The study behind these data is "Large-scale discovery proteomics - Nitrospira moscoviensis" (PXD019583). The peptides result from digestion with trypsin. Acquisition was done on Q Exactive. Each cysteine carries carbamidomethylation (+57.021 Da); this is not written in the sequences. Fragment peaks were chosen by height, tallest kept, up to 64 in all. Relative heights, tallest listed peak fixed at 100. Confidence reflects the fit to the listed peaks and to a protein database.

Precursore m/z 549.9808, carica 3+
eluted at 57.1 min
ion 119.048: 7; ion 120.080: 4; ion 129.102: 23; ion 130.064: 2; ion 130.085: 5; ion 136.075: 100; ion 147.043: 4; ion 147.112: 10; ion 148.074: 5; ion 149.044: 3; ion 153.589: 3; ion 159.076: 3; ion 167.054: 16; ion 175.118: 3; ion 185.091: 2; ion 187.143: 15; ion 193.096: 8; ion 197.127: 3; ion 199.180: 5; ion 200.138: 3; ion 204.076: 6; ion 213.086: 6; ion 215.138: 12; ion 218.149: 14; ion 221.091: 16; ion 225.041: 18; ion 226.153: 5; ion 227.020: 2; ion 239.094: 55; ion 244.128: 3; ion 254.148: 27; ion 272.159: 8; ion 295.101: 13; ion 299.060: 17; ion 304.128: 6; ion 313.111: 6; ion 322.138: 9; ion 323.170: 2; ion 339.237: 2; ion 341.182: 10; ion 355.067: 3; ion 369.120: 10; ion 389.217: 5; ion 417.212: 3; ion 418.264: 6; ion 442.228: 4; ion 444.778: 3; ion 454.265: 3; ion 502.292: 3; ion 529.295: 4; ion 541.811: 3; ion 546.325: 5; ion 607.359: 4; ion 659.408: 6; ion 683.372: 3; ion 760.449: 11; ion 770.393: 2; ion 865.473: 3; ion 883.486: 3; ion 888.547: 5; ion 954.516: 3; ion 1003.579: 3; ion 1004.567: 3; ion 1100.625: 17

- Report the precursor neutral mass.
  Subtract 1.00728 from the m/z and multiply the result by 3: 1646.921 Da.

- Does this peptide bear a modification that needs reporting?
  Nope.

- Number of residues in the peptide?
  Peptide length = 15 residues.

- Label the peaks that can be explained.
  147.11 y1, 218.15 y2, 418.26 y4, 546.33 y5, 659.41 y6, 760.45 y7, 888.55 y8, 444.78 y8 2+, 1003.58 y9, 502.29 y9 2+, 1100.63 y10, 607.36 y11 2+, 221.09 b2, 322.14 b3, 129.10 y1-H2O, 130.09 y1-NH3, 200.14 y2-H2O, 529.30 y5-NH3, 541.81 y10-H2O 2+, 304.13 b3-H2O, 417.21 b4-H2O, 193.10 a2, 159.08 int GT, 185.09 int PD-CO, 187.14 int TL-CO, 197.13 int TL-H2O, 213.09 int PD, 215.14 int TL, 244.13 int DK, 254.15 int GTL-H2O, 272.16 int GTL, 341.18 int PDK, 442.23 int PDKT, 454.27 int LPDK, 683.37 int PDKTIQ, 136.08 Y immonium

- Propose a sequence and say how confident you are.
  YGTLLPDKTIQSIAK
ID confidence: very high, 99%

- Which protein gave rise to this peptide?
  Isocitrate dehydrogenase [NAD] catalytic subunit 5, mitochondrial (IDH, A0A0K2GFJ5), residues 48 to 62.

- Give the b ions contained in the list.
  b2 and b3.

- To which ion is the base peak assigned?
  Peak at m/z 136.075, assigned Y immonium: the immonium ion of tyrosine.